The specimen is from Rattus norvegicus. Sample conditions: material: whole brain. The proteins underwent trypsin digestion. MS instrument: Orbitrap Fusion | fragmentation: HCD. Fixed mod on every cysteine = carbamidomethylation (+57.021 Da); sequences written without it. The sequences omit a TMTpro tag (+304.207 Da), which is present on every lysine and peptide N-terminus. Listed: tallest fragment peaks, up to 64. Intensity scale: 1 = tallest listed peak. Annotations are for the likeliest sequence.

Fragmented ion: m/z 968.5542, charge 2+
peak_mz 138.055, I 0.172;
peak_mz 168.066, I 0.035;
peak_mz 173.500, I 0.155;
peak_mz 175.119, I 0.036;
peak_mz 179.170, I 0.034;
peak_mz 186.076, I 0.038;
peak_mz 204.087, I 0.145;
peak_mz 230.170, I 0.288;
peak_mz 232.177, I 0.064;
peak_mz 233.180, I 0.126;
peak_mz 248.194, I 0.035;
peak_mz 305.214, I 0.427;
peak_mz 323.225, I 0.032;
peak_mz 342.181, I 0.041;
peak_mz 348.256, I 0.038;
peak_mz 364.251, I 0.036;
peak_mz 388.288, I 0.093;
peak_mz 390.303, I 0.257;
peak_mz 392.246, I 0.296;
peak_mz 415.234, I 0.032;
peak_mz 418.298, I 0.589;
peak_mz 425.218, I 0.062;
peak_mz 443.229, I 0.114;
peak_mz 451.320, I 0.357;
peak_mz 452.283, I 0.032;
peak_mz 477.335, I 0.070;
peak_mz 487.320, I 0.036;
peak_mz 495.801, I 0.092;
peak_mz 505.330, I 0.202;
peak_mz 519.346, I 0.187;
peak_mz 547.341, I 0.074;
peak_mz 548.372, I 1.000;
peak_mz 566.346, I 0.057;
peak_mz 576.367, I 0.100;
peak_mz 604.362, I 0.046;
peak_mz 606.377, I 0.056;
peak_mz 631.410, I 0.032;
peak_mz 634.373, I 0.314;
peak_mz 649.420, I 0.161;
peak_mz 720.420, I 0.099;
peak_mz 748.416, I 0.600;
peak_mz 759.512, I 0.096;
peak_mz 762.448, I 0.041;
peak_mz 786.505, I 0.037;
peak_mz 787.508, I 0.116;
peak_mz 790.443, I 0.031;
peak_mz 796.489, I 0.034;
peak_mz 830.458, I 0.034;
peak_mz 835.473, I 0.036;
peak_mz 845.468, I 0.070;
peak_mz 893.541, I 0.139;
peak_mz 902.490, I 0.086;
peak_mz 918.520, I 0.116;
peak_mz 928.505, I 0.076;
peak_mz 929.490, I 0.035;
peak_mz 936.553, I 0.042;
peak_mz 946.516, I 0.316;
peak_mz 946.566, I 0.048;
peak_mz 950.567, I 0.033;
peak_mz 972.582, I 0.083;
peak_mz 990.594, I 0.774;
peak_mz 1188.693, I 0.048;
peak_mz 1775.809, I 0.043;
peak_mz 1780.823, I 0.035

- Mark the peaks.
  451.320 y1 +K; 548.372 y2 +P; 649.420 y3 +T; 796.489 y4 +F; 893.541 y5 +P; 990.594 y6 +P; 495.801 y6++; 1188.693 y8 +PT; 392.246 b1 +S; 505.330 b2 +L; 634.373 b3 +E; 748.416 b4 +N; 845.468 b5 +P; 946.516 b6 +T; 631.410 y3-H2O; 972.582 y6-H2O; 487.320 b2-H2O; 928.505 b6-H2O; 929.490 b6-NH3; 364.251 a1; 477.335 a2; 606.377 a3; 720.420 a4; 918.520 a6; 342.181 int. PPF; 443.229 int. TPPF; 305.214 whole tag

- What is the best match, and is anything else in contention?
    SLENPTPPFTPK | 99%